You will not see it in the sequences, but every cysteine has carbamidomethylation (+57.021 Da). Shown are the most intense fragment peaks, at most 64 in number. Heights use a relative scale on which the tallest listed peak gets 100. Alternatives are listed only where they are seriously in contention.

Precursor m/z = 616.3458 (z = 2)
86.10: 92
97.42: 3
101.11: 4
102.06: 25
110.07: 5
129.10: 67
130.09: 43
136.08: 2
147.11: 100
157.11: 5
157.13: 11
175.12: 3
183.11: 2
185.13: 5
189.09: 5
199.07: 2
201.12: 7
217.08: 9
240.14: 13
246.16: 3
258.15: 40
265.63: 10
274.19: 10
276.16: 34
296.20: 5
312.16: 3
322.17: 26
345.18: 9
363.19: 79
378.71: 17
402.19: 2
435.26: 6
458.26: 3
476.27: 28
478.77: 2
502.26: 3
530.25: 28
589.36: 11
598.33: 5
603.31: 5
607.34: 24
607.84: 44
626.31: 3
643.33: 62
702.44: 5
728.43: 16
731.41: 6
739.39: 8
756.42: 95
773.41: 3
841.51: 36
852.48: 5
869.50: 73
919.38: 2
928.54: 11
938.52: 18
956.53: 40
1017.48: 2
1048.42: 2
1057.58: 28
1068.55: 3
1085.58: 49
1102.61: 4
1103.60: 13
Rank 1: RMNQLLLSEK 0.99
Mods: none; Monoisotopic mass: 1230.6754 Da; Explained intensity: 91%; Bond coverage: 7 of 9; Order not fixed by the main ion series: R1-N3
Annotation:
y1+ 147.11
b6+ 756.42
imm L/I 86.10
y3+ 363.19
b7+ 869.50
y1-H2O+ 129.10
b5+ 643.33
b9+ 1085.58
parent-NH3++ 607.84
y1-NH3+ 130.09
y2-H2O+ 258.15
b8+ 956.53
a7+ 841.51
y2+ 276.16
b4+ 530.25
y9-H2O+ 1057.58
y4+ 476.27
b5++ 322.17
imm E 102.06
parent-H2O++ 607.34
b8-H2O+ 938.52
b6++ 378.71
a6+ 728.43
y5+ 589.36
a8+ 928.54
y3-H2O+ 345.18
internal SE 217.08
b6-NH3+ 739.39
internal LS 201.12
b7++ 435.26
b7-NH3+ 852.48
y6+ 702.44
internal SE-CO 189.09
imm K 101.11
a4+ 502.26
y4-H2O+ 458.26
b5-NH3+ 626.31
b9-NH3+ 1068.55
b8++ 478.77
internal SE-H2O 199.07
b3+ 402.19
internal LS-H2O 183.11

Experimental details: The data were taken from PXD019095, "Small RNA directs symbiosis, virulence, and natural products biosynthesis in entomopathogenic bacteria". Source species: Photorhabdus laumondii. Digestion: trypsin. Measurements were performed with Q Exactive as the instrument.